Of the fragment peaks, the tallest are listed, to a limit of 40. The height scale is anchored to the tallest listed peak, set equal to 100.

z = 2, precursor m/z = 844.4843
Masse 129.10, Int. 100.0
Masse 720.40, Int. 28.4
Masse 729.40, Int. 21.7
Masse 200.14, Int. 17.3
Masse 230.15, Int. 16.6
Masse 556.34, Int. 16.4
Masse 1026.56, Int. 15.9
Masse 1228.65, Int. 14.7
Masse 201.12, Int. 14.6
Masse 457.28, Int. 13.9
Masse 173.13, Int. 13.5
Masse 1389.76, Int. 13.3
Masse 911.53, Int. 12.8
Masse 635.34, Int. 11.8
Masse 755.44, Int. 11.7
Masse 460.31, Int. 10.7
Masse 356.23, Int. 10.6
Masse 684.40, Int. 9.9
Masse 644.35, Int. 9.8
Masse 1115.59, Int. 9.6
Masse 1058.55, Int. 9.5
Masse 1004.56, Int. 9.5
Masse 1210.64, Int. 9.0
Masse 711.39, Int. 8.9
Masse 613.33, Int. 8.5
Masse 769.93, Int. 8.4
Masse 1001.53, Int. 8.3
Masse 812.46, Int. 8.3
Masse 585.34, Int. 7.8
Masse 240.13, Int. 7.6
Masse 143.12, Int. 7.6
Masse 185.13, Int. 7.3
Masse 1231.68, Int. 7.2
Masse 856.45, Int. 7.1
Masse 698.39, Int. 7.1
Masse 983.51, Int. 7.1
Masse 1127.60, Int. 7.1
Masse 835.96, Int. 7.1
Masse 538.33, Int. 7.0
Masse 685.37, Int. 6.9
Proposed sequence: VAKGTVQAGVDTTKTVL (0.99)
Chemical formula: C73H130N20O25
Calculated mass: 1686.9516 Da
Cleavages seen: 12 of 16
From protein: Perilipin-4 (PLIN4, Q96Q06)
Residues: 182-198
Protein's organism: Homo sapiens
Specificity: one end was not made by the enzyme
Stretches of unproven order: V1-K3, K14-T15, V16-L17
Fragment assignments:
y4	460.31
y10	1004.56
y12	1231.68
y14	1389.76
b4	356.23
b5	457.28
b6	556.34
b7	684.40
b8	755.44
b9	812.46
b10	911.53
b11	1026.56
b12	1127.60
b13	1228.65
b15^2	729.40
y11-NH3	1115.59
b6-H2O	538.33
b13-H2O	1210.64
b15-H2O^2	720.40
b16-H2O^2	769.93
a2	143.12
precursor-NH3^2	835.96
internal-TV-CO	173.13
internal-AK	200.14
internal-TV	201.12
internal-TK	230.15

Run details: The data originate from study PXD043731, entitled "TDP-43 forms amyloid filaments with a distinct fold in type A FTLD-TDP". Taxon: Homo sapiens. Proteins were proteolysed with chymotrypsin. Acquisition: HCD on Orbitrap Eclipse.